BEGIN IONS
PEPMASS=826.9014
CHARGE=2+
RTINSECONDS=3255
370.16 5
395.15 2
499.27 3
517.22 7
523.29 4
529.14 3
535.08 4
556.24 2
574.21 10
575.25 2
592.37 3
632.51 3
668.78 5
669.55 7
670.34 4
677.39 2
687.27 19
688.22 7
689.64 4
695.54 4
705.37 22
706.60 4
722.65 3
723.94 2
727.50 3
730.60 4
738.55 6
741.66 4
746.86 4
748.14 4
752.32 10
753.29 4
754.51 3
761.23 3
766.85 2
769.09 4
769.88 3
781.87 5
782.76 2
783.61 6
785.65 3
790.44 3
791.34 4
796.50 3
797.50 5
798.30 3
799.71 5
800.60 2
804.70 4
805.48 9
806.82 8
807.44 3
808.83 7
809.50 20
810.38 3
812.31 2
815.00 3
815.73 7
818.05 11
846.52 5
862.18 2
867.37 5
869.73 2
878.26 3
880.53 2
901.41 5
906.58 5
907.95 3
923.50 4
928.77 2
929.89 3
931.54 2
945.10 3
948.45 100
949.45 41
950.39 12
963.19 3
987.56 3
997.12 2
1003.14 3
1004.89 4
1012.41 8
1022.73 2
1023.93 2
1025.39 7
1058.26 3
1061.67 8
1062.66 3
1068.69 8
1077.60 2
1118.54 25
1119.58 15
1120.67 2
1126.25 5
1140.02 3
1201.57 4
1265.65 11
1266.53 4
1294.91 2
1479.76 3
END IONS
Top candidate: SASAAFGLPVGGDAGGYR - near certain
Mods: none; Intensity explained: 51%; Cleavages seen: 8 of 17; Neutral mass: 1651.788 Da; Order not fixed by the main ion series: S1-A5, P9-V10, G11-D13, G16-R18
Interpreted peaks: [(370.16, "b5-H2O"), (395.15, "y3"), (517.22, "b6-H2O"), (523.29, "y5"), (574.21, "b7-H2O"), (575.25, "b7-H2O isotope"), (592.37, "b7"), (687.27, "b8-H2O"), (688.22, "b8-H2O isotope"), (705.37, "b8"), (752.32, "y8"), (753.29, "y8 isotope"), (818.05, "prec-H2O^2+"), (901.41, "b10"), (948.45, "y10"), (949.45, "y10 isotope"), (987.56, "a12"), (1061.67, "y11"), (1062.66, "y11 isotope"), (1118.54, "y12"), (1119.58, "y12 isotope"), (1201.57, "b14"), (1265.65, "y13"), (1266.53, "y13 isotope")]

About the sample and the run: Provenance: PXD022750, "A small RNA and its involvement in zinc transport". Sample organism: Haloferax volcanii. Sample conditions: strain: H66; genotype: wild type; material: cells; extract: cytosolic fraction; medium: Hv-Ca medium with uracil; time: exponential phase (OD650 0.6-0.74). Protein digestion was performed with trypsin. Recorded with CID fragmentation (instrument: LTQ Orbitrap Velos). Fragments were measured at unit resolution, so match them within 0.5 m/z.